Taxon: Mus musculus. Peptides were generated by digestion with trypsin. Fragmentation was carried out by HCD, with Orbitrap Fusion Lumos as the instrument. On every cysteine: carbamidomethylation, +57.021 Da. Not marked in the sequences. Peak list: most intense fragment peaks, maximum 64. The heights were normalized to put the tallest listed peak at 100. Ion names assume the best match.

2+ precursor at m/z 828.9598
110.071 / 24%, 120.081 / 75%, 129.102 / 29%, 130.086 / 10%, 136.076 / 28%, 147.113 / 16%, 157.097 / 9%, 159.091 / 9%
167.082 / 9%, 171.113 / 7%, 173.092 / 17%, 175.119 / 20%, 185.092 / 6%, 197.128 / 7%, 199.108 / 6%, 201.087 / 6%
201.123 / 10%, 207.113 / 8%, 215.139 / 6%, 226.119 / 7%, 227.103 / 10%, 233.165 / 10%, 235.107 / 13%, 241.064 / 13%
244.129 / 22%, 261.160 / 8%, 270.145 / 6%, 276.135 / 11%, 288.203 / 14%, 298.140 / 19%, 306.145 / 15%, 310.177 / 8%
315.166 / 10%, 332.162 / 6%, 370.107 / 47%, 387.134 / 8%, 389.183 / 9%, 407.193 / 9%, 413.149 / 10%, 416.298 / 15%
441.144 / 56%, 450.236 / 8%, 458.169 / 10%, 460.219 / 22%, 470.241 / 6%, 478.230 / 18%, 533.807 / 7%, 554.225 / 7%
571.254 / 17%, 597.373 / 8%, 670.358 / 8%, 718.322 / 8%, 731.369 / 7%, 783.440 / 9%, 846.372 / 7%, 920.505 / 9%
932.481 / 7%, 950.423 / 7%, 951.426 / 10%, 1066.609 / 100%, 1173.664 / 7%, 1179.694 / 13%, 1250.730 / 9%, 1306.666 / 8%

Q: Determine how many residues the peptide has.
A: 15 residues long.

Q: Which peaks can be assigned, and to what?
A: 110.071: imm H, 129.102: y1-18, 130.086: y1-17, 136.076: imm Y, 147.113: y1, 173.092: b2, 226.119: b3-18, 244.129: b3, 306.145: internal AAY, 389.183: b4-18, 407.193: b4, 450.236: a5, 460.219: b5-18, 470.241: internal PMLQ, 478.230: b5, 533.807: y9^2+, 597.373: y5, 670.358: b7-18, 1066.609: y9, 1179.694: y10, 1250.730: y11

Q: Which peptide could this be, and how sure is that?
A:
  TAAYAIPMLQSLLHK - high, 99%

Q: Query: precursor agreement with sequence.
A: The deviation from the calculated m/z of 828.9607 is -1.1 ppm.